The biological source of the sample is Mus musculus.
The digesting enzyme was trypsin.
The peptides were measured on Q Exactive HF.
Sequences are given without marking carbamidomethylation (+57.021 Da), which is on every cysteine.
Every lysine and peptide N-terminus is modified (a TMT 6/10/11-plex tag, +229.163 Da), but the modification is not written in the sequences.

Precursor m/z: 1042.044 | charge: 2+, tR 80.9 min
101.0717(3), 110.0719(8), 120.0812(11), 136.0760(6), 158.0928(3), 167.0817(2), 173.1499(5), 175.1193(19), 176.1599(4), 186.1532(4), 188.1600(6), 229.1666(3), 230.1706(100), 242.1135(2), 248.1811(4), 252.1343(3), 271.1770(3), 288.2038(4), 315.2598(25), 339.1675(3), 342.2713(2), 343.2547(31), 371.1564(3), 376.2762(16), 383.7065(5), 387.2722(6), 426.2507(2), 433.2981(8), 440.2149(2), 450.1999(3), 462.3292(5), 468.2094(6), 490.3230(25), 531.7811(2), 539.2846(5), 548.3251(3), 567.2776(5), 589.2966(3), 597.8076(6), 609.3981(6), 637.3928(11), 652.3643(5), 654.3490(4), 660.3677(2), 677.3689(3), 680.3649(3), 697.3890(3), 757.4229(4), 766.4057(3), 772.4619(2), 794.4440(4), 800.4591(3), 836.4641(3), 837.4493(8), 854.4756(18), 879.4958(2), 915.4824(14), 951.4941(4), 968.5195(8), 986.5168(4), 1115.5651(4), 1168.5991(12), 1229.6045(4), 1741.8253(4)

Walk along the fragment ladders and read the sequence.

Precursor neutral mass is 2082.073 Da (m/z 1042.044, charge state 2+).

The y series goes from the C-terminus, and its starting value is water plus a proton (19.018):
y1 175.1193: +156.1015 = R
y2 288.2038: +113.0845 = L/I
y3 387.2722: +99.0684 = V
y? 660.3677: +273.0955 = perhaps C(+57.02) + L/I, or S + W (order unknown)
y? 757.4229: +97.0552 = P
y? 854.4756: +97.0527 = P
y? 968.5195: +114.0439 = N
y? 1168.5991: +200.0796 = perhaps A + E (order unknown)
From: last y ion; to: whole peptide (MH+); difference: 914.48 = a gap (residues unknown)

Starting from a proton (1.007), the b series reads from the N-terminus:
b1 343.2547: +342.2474 = L/I with the terminal +229.16
b2 490.3230: +147.0683 = F
b3 637.3928: +147.0698 = F
b4 800.4591: +163.0663 = Y
b5 915.4824: +115.0233 = D
b6 986.5168: +71.0344 = A
b7 1115.5651: +129.0483 = E
b8 1229.6045: +114.0394 = N

These steps get as far as LFFYDAENPP[273.0955]VLR, leaving the gaps open. Mass does not tell L from I, so L stands for either.

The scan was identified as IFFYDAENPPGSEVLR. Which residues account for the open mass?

273.0955: GSE, 273.096 by calculation
The peptide's calculated mass is 2082.062 Da.

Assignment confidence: confident
Fragment assignments: imm. F 120.08 | imm. Y 136.08 | y1-NH3 158.09 | y1 175.12 | intact tag 230.17 | internal PGS 242.11 | internal PPG 252.13 | y2-NH3 271.18 | y2 288.20 | a1 315.26 | internal PPGS 339.17 | b1 343.25 | internal PGSE 371.16 | y3 387.27 | a2 462.33 | internal PPGSE 468.21 | b2 490.32 | internal PPGSEV 567.28 | a3 609.40 | b3 637.39 | y6 660.37 | y7 757.42 | a4 772.46 | b4 800.46 | y8-H2O 836.46 | y8-NH3 837.45 | y8 854.48 | b5 915.48 | y9-NH3 951.49 | y9 968.52 | b6 986.52 | b7 1115.57 | y11 1168.60 | b8 1229.60